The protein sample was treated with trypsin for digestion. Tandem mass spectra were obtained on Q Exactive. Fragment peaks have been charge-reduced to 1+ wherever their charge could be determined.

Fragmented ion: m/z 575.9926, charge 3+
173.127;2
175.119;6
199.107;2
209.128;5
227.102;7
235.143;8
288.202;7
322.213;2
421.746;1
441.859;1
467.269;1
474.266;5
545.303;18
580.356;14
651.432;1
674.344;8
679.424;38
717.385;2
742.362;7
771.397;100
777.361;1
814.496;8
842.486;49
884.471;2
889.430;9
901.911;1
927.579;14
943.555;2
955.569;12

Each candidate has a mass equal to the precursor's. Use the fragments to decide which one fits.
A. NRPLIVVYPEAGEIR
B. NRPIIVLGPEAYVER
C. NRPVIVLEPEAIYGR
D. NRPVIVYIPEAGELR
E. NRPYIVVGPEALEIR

D

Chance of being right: 99%
Peak assignments: 175.119 y1; 199.107 int PE-28; 209.128 y3(2+); 227.102 int PE; 288.202 y2; 421.746 b7(2+); 467.269 b4; 474.266 y4; 545.303 y5; 580.356 b5; 651.432 a6; 674.344 y6; 679.424 b6; 771.397 y7; 814.496 a7; 842.486 b7; 927.579 a8; 955.569 b8